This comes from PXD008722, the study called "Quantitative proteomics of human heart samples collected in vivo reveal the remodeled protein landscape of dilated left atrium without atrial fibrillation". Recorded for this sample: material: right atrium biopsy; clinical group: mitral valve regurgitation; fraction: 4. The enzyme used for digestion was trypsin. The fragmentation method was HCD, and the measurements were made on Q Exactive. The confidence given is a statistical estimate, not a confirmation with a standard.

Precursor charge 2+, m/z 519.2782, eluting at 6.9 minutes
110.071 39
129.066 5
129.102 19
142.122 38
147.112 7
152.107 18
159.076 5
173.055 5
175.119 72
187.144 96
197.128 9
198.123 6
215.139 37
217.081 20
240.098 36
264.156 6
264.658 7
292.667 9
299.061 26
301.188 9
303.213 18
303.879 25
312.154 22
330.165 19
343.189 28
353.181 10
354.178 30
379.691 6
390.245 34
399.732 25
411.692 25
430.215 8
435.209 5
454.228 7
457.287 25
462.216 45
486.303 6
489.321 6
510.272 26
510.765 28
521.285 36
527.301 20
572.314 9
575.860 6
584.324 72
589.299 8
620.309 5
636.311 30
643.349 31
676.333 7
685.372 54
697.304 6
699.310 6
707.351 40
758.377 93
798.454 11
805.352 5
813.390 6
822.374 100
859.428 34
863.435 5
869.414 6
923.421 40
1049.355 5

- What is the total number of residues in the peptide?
  The peptide has 9 residues.

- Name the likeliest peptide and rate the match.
  [-17.0265]-QQLTGHSKR
Probability: 99%

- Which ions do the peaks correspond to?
  y1 = 175.119, y2 = 303.213, y3 = 390.245, y4 = 527.301, y4²⁺ = 264.156, y5 = 584.324, y5²⁺ = 292.667, y6 = 685.372, y6²⁺ = 343.189, y7 = 798.454, y7²⁺ = 399.732, b2 = 240.098, b3 = 353.181, b4 = 454.228, b8 = 863.435, prec-H2O²⁺ = 510.272, prec-NH3²⁺ = 510.765, imm H = 110.071

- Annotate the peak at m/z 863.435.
  Identity of m/z 863.435: b8 - the first 8 residues (QQLTGHSK), charge 1+.